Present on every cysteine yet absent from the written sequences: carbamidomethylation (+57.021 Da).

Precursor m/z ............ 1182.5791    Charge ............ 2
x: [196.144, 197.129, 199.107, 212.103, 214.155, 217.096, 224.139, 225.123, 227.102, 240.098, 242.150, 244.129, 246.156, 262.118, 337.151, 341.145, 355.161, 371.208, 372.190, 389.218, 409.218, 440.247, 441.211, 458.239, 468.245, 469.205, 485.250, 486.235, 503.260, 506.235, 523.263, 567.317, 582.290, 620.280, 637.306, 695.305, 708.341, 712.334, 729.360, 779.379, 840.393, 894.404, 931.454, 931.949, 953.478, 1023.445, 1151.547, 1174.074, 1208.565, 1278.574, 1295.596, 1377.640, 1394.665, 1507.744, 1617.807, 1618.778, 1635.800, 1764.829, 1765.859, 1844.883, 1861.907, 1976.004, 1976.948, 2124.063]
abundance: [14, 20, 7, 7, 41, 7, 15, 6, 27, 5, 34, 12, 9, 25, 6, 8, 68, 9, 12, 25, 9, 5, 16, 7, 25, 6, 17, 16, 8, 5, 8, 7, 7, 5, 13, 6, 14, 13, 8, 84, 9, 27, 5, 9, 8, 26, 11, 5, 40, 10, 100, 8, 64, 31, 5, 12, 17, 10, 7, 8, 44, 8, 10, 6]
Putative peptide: QLFNPEQLVSGKEDAANNYAR, probability 99%
PTMs: none
Mass error: -2.9 ppm
Share of listed intensity explained: 89%
Bond coverage: 18 of 20
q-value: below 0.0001
Observed mass: 2363.144 Da
Residues the ladder does not order: Q1-L2, A20-R21
Fragment matches: 246.156 y2, 409.218 y3, 523.263 y4, 637.306 y5, 708.341 y6, 779.379 y7, 894.404 y8, 1023.445 y9, 1151.547 y10, 1208.565 y11, 1295.596 y12, 1394.665 y13, 1507.744 y14, 1635.800 y15, 1764.829 y16, 1861.907 y17, 931.454 y17^2, 242.150 b2, 389.218 b3, 503.260 b4, 729.360 b6, 506.235 y4-17, 620.280 y5-17, 1278.574 y12-17, 1377.640 y13-17, 1617.807 y15-18, 1618.778 y15-17, 1844.883 y17-17, 224.139 b2-18, 225.123 b2-17, 371.208 b3-18, 372.190 b3-17, 485.250 b4-18, 486.235 b4-17, 712.334 b6-17, 840.393 b7-17, 953.478 b8-17, 214.155 a2, 1174.074 prec-17^2, 199.107 internal-PE-28, 212.103 internal-NP, 227.102 internal-PE, 244.129 internal-VSG, 262.118 internal-FN, 337.151 internal-PEQ-18, 341.145 internal-NPE, 355.161 internal-PEQ, 468.245 internal-PEQL, 469.205 internal-NPEQ, 567.317 internal-PEQLV, 931.949 y17^2 iso1

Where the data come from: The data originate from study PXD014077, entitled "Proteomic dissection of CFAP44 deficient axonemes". The biological material was derived from Leishmania mexicana MHOM/GT/2001/U1103. Experimental condition: strain: MHOM/GT/2001/U1103 Cas9 T7; material: flagellar skeletons (axonemes) of promastigotes; genotype: parental (Cas9 T7); extract: detergent- and salt-insoluble flagellar skeleton fraction. Enzyme: trypsin. Recorded with HCD fragmentation (instrument: Q Exactive).